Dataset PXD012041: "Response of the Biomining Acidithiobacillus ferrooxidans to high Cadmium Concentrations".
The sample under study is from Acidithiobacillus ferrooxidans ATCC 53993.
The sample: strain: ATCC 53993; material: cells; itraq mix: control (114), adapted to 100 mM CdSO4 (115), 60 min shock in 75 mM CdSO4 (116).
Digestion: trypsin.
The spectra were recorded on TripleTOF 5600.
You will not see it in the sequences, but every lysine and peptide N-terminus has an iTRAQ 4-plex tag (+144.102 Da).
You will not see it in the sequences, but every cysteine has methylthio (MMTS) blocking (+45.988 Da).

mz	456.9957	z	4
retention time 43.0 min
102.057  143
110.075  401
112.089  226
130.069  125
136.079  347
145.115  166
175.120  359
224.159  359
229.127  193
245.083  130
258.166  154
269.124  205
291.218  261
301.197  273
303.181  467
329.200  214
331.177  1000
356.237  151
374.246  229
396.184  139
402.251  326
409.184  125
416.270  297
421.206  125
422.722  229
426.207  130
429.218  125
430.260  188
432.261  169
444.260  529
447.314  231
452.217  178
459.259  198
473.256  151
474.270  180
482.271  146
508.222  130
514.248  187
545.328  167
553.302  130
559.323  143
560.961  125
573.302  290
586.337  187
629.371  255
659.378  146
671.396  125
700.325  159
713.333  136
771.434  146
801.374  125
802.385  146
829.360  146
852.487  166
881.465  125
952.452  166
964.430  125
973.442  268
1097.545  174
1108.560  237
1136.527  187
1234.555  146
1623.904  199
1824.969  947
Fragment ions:
- b_2, 331.177
- p, 1824.969
- b_3, 444.260
- a_2, 303.181
- y_1, 175.120
- y_2(2+), 224.159
- a_3, 416.270
- b_4, 573.302
- y_2, 447.314
- b_6(2+), 422.722
- b_8, 1136.527
- y_6-H2O(2+), 482.271
- imm E, 102.057
- y_3-NH3, 559.323
Rank 1: GEIERDEYLEKR 0.99
Calculated monoisotopic mass: 1823.9621 Da; Error: -4.6 ppm; Matched intensity: 37%; Backbone bonds with an ion: 7 of 11; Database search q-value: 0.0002